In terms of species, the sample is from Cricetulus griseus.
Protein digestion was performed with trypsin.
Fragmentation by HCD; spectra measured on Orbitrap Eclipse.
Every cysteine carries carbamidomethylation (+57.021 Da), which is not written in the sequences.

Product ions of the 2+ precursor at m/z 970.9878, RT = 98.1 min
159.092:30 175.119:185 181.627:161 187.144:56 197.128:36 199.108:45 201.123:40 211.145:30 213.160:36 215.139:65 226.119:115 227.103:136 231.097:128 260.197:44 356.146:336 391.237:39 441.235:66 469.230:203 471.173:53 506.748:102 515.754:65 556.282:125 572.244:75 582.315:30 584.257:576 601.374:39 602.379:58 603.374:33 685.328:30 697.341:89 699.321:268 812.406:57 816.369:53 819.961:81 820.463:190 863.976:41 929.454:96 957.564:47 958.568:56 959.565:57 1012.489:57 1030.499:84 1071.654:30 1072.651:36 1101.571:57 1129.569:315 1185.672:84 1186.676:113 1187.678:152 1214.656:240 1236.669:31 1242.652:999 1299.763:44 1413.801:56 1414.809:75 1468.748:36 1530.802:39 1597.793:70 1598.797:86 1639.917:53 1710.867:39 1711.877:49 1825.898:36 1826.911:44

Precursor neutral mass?
It is 1939.961 Da, since (m/z − 1.00728) × 2 gives that value.

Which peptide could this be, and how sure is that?
RGNEDIMLTVIPEEIDP
How sure: 0.99

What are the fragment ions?
* 187.144 = int. LT-CO
* 197.128 = int. LT-H2O
* 199.108 = int. PE-CO
* 201.123 = int. TV
* 211.145 = int. IP
* 213.160 = int. VI
* 215.139 = int. LT
* 227.103 = int. PE
* 231.097 = y2
* 356.146 = int. PEE
* 469.230 = int. IPEE
* 506.748 = b9-H2O(2+)
* 515.754 = b9(2+)
* 556.282 = b10-H2O(2+)
* 572.244 = b5
* 584.257 = y5-H2O
* 685.328 = b6
* 699.321 = y6
* 812.406 = y7
* 816.369 = b7
* 929.454 = b8
* 1012.489 = b9-H2O
* 1030.499 = b9
* 1101.571 = a10
* 1129.569 = b10
* 1214.656 = a11
* 1242.652 = b11
* 1468.748 = b13
* 1597.793 = b14
* 1598.797 = b14 iso1
* 1710.867 = b15
* 1711.877 = b15 iso1
* 1825.898 = b16
* 1826.911 = b16 iso1